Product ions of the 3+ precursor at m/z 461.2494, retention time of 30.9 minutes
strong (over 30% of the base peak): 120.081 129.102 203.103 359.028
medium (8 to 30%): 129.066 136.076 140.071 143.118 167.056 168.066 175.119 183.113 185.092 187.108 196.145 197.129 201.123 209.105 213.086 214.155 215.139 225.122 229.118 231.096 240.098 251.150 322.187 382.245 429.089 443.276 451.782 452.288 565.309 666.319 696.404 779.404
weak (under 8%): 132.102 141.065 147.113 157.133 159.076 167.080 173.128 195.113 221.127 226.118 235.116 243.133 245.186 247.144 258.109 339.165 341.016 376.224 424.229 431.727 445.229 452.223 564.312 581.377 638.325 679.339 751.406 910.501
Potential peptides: {"TEQLDVDKAHLL": "90%"}
PTMs: none; Chemical formula: C60H100N16O21; Calculated monoisotopic mass: 1380.7249 Da; Mass error: +1.1 ppm; Protein: Catalase-peroxidase (katG, A0A177E2R1); Location: 609-620; Termini: one end was not made by the enzyme
Fragment annotation: 203.103 [a2], 213.086 [b2-H2O], 231.096 [b2], 382.245 [y3], 696.404 [y6], 245.186 [y2], 910.501 [y8], 132.102 [y1], 581.377 [y5]

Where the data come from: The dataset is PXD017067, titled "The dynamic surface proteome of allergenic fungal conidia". The sample: organism: Alternaria alternata; material: resting conidia. Cleavage enzyme: trypsin. Recorded on Q Exactive.